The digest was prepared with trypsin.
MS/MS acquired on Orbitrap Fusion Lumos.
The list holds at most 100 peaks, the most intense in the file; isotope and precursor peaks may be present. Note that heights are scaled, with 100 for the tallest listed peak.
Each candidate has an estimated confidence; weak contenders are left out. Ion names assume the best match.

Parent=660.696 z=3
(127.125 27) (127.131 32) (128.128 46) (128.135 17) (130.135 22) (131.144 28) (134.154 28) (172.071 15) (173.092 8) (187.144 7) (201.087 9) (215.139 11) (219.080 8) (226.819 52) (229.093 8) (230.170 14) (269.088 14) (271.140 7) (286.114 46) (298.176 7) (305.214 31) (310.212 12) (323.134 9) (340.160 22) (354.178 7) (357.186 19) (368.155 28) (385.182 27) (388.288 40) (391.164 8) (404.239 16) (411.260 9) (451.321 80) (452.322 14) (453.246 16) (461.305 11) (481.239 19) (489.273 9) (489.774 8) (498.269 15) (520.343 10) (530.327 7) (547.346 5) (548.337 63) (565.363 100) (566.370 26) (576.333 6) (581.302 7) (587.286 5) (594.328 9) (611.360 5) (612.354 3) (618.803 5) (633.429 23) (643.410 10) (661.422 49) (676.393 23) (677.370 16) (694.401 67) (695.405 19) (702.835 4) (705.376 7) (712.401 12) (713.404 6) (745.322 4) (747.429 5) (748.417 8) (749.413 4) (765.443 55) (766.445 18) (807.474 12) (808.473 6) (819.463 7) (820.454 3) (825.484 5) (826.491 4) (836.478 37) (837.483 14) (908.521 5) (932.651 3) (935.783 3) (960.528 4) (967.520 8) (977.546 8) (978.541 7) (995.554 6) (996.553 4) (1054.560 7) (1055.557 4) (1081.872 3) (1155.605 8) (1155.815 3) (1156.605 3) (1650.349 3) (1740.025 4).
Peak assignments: 451.321 y1, 565.363 y2, 694.401 y3, 765.443 y4, 836.478 y5, 967.520 y6, 1054.560 y7, 1155.605 y8, 172.071 b2, 229.093 b3, 286.114 b4, 385.182 b5, 498.269 b6, 712.401 b8, 825.484 b9, 548.337 y2-NH3, 676.393 y3-H2O, 747.429 y4-H2O, 748.417 y4-NH3, 819.463 y5-NH3, 269.088 b4-NH3, 368.155 b5-NH3, 481.239 b6-NH3, 594.328 b7-NH3, 807.474 b9-H2O, 908.521 b10-H2O, 995.554 b11-H2O, 357.186 a5, 173.092 internal AE-CO, 187.144 internal LT-CO, 201.087 internal AE, 215.139 internal LT, 219.080 internal SM, 271.140 internal GGGV, 391.164 internal TSMA, 305.214 tag ion, 127.125 tag reporter, 127.131 tag reporter, 128.128 tag reporter, 128.135 tag reporter, 130.135 tag reporter, 131.144 tag reporter, 134.154 tag reporter, 452.322 y1+i, 566.370 y2+i, 695.405 y3+i, 713.404 b8+i, 766.445 y4+i, 808.473 b9-H2O+i, 826.491 b9+i, 837.483 y5+i, 996.553 b11-H2O+i, 1055.557 y7+i, 1156.605 y8+i
First choice: NGGGVILTITSMAAENK[+304.2071]
Probability correct: 0.99
Competing matches: nothing close
Intensity explained: 72%
Bond coverage: 14 of 16
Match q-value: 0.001
Order taken from the database: N1-G2, L7-T8